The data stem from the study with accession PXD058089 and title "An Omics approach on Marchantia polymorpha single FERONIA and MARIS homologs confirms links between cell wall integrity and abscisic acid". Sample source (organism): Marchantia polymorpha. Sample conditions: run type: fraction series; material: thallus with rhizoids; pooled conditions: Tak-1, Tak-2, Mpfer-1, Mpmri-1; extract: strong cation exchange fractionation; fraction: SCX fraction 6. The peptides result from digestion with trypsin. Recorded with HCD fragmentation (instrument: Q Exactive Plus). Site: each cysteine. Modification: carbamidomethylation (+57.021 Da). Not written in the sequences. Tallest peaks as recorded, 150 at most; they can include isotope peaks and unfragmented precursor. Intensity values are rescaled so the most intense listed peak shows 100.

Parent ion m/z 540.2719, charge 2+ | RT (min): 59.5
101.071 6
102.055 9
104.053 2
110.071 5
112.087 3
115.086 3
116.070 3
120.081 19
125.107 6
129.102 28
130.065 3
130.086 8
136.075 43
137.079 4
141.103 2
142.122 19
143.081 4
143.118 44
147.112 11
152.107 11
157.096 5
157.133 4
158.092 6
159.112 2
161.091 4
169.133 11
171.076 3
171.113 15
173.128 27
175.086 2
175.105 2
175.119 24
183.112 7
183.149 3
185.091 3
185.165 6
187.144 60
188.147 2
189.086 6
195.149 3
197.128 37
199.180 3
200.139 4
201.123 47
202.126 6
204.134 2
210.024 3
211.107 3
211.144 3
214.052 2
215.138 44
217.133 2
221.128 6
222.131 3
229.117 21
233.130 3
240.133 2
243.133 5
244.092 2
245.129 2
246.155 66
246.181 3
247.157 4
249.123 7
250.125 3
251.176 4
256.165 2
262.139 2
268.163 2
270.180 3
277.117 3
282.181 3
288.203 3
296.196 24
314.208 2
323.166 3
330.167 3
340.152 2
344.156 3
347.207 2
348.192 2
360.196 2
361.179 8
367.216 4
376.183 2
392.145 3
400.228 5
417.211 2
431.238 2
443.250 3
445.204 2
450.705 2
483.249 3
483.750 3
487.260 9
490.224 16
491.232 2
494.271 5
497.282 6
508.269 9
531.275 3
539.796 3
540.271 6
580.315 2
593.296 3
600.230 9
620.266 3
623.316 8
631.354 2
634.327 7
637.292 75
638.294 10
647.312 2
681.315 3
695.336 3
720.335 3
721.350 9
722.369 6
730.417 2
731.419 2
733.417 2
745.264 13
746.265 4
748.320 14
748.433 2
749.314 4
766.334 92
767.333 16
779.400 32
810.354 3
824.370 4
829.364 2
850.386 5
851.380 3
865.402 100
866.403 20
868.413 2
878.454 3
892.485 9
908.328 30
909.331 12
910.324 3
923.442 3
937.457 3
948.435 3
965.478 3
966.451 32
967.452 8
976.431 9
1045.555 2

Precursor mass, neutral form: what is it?
A neutral mass of 1078.529 Da follows from (m/z − 1.00728) × 2.

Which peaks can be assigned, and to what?
E immonium at 102.06, R-17 immonium at 112.09, F immonium at 120.08, y1-17 at 158.09, int(TV-28) at 173.13, y1 at 175.12, int(TV-18) at 183.11, a2 at 187.14, a2 isotope at 188.15, b2-18 at 197.13, int(TV) at 201.12, int(TV) isotope at 202.13, int(VE-18) at 211.11, b2 at 215.14, int(VE) at 229.12, y2 at 246.16, y2 isotope at 247.16, int(EF-28) at 249.12, int(EF-28) isotope at 250.13, int(EF) at 277.12, b3-18 at 296.20, b3 at 314.21, int(TVE) at 330.17, y3-17 at 344.16, y3 at 361.18, int(VEF) at 376.18, int(FEN(deam)) at 392.15, b4 at 443.25, y4 at 490.22, y4 isotope at 491.23, precursor^2 at 540.27, y5-17 at 620.27, y5 at 637.29, y5 isotope at 638.29, y6-18 at 748.32, y6-17 at 749.31, y6 at 766.33, y6 isotope at 767.33, y7 at 865.40, y7 isotope at 866.40, y8-18 at 948.44, y8 at 966.45, y8 isotope at 967.45

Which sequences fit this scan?
1. LTVEFEN(deam)AR, probability 99%

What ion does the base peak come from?
m/z 865.402 corresponds to y7, i.e. the last 7 residues (VEFENAR), charge 1+.